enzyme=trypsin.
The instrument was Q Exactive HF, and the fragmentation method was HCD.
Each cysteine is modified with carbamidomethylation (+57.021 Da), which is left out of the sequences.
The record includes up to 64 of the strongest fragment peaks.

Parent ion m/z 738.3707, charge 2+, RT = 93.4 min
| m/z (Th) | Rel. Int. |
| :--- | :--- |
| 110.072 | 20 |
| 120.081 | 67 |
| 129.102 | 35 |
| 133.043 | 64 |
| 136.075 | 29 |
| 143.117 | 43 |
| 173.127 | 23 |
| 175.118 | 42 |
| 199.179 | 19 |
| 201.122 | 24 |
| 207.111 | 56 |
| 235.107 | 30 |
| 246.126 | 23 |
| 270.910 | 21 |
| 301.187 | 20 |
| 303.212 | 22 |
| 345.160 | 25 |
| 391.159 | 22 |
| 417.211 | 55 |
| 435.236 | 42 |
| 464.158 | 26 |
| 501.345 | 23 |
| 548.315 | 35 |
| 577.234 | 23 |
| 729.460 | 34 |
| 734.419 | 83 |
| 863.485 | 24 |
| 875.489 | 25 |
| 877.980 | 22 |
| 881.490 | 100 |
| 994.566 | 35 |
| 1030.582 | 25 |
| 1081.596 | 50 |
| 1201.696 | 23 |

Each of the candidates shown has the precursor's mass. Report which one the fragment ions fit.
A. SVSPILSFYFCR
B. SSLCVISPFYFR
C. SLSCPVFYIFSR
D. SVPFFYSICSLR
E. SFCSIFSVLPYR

Candidate E, SFCSIFSVLPYR.

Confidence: almost certain, 99%
Fragment assignments:
120.081	F immonium
133.043	C(cam) immonium
136.075	Y immonium
173.127	internal-SI-CO
175.118	y1
201.122	internal-SI
207.111	a2
235.107	b2
435.236	y3
464.158	b4-H2O
548.315	y4
577.234	b5-H2O
734.419	y6
863.485	y7-H2O
881.490	y7
994.566	y8
1081.596	y9